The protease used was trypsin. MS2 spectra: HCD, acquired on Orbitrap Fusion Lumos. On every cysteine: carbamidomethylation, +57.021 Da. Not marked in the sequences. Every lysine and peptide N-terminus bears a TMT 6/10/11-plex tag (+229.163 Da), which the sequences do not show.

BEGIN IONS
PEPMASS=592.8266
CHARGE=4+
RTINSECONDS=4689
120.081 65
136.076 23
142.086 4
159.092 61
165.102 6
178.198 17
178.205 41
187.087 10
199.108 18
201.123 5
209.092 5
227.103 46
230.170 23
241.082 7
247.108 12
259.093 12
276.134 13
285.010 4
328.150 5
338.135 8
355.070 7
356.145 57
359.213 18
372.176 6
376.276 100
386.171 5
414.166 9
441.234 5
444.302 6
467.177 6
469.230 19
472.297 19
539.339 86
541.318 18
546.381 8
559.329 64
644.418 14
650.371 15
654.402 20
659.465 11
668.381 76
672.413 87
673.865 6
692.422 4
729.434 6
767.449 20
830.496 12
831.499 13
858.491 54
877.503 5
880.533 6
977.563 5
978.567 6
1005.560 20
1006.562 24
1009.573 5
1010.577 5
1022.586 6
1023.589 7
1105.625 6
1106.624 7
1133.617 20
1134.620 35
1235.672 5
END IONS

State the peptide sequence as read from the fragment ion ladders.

Charge 4+ and m/z 592.8266 put the neutral mass of the precursor at 2367.277 Da.

y series, C-terminal residue first, counted from water plus a proton (19.018):
y1 376.276: +357.258 = K(+229.16)
y2 539.339: +163.063 = Y
y3 668.381: +129.042 = E
y4 767.449: +99.068 = V
y5 880.533: +113.084 = L/I
y6 1009.573: +129.040 = E
y8 1235.672: +226.099 = a gap (could be E + P, in either order)
From the last y ion to the whole peptide (MH+): 1132.61 = a gap, not read here

b series, reading in from the N-terminus, initial value a proton (1.007):
b1 359.213: +358.206 = E with the terminal +229.16
b2 472.297: +113.084 = L/I
b3 559.329: +87.032 = S
b4 672.413: +113.084 = L/I
b5 858.491: +186.078 = W
b6 1005.560: +147.069 = F
b7 1133.617: +128.057 = Q

Together the steps give ELSLWFQ{226.099}ELVEYK, with each open stretch written as its mass. L is written for L/I.

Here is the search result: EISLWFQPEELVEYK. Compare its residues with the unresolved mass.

226.099: PE, 226.095 by calculation
Whole peptide: calculated 2367.277 Da, measured 2367.277.

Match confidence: 0.99
Peaks accounted for: y1 376.276, y2 539.339, y3 668.381, y4 767.449, y5 880.533, y6 1009.573, y8 1235.672, b1 359.213, b2 472.297, b3 559.329, b4 672.413, b5 858.491, b6 1005.560, b7 1133.617, y3-H2O 650.371, b3-H2O 541.318, b4-H2O 654.402, a2 444.302, a4 644.418, a5 830.496, a6 977.563, a7 1105.625, PE-CO internal 199.108, IS internal 201.123, PE-H2O internal 209.092, PE internal 227.103, EE-H2O internal 241.082, EE internal 259.093, FQ internal 276.134, PEE-H2O internal 338.135, PEE internal 356.145, EEL internal 372.176, PEEL internal 469.230, imm(F) 120.081, imm(Y) 136.076, imm(W) 159.092, intact tag 230.170, a6 isotope 978.567, b6 isotope 1006.562, y6 isotope 1010.577, a7 isotope 1106.624